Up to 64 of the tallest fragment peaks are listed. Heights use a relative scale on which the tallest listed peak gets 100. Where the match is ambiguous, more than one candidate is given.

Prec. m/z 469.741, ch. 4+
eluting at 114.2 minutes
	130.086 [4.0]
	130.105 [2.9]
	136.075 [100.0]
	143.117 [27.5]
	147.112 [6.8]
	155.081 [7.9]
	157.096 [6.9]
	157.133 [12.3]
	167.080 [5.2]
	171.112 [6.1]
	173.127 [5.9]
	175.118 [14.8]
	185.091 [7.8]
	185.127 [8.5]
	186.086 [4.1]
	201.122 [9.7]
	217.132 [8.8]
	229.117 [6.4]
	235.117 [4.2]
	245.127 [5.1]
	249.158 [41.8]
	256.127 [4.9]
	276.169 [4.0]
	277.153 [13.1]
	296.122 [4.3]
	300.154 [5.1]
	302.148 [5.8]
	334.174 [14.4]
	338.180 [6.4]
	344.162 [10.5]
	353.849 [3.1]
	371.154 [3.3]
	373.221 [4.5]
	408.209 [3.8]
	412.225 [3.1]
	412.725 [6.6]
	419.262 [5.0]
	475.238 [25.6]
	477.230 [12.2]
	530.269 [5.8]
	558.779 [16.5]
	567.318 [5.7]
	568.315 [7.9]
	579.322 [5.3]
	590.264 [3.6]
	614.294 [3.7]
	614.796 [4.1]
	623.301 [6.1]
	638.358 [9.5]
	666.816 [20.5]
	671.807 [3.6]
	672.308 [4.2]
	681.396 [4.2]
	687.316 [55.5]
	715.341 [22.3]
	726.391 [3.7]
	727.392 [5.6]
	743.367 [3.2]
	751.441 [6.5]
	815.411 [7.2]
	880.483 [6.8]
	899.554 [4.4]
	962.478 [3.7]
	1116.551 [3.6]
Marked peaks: 136.075 is Imm-Y, 143.117 is int. LG-CO, 155.081 is int. GP, 157.096 is int. PS-CO, 167.080 is int. PS-H2O, 171.112 is int. LG, 175.118 is y1, 185.091 is int. PS, 217.132 is int. PF-CO, 245.127 is int. PF, 249.158 is a2, 276.169 is int. FK, 277.153 is b2, 302.148 is int. GPF, 334.174 is b3, 338.180 is y2, 344.162 is y5++, 353.849 is y8+++, 371.154 is int. PSEG, 373.221 is int. PFK, 408.209 is y6++, 475.238 is y3, 477.230 is y12+++, 530.269 is y8++, 558.779 is y9++, 590.264 is y4, 614.294 is y10-H2O++, 614.796 is y10-H2O++ isotope, 623.301 is y10++, 666.816 is y11++, 687.316 is y5, 715.341 is y12++, 815.411 is y6, 962.478 is y7, 1116.551 is y9
Match: YLGLPSEGPFKPDHYR
Probability correct: 99%
Alternative assignments: none in contention
Cleavages seen: 14 of 15 | Protein match: adenosylhomocysteinase (AHCY, A0A671US62) | Position in protein: 436-451 | Protein's organism: Sparus aurata | Measured neutral mass: 1874.935 Da

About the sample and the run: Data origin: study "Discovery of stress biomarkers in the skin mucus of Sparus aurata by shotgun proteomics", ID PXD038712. Organism: Sparus aurata. Recorded for this sample: material: skin mucus; treatment: hypoxia. The protease used was trypsin. Run on Q Exactive.